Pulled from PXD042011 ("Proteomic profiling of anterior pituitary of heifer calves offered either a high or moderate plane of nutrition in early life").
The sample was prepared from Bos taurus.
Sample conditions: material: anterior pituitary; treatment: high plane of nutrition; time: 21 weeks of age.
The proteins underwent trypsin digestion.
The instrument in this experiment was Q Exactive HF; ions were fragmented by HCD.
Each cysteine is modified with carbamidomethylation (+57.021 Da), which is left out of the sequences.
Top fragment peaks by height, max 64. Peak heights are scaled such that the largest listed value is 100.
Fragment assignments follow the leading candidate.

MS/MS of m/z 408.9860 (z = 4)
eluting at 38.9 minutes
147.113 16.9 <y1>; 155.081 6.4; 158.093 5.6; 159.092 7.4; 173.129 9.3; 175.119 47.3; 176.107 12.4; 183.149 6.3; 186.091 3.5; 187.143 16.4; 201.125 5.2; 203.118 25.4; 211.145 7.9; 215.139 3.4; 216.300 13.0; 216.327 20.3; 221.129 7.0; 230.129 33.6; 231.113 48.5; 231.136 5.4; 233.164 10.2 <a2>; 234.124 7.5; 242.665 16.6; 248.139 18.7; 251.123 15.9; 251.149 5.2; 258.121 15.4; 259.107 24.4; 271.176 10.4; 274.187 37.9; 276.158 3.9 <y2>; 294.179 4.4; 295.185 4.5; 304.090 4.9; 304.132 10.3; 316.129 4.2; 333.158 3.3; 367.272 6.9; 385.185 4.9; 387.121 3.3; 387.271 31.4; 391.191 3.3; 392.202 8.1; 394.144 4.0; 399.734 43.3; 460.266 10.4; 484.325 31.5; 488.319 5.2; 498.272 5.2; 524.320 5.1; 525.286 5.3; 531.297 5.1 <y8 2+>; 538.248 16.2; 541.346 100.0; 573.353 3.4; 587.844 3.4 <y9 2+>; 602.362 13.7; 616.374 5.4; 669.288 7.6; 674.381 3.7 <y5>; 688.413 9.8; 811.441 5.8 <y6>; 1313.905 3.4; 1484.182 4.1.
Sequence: IFTPLLHHIEREK
Match probability: 90%
Mods: none | Elemental formula: C76H121N21O19 | Monoisotopic mass: 1631.9148 Da | Intensity explained: 6% | Bonds covered: 6 of 12 | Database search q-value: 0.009 | From protein: Glucose-6-phosphate 1-dehydrogenase (G6PD, A0AAA9SCJ6) | Position in protein: 534-546 | Species: Bos taurus | Measured neutral mass: 1631.915 Da | Residues the ladder does not order: I1-P4, L6-H7, I9-R11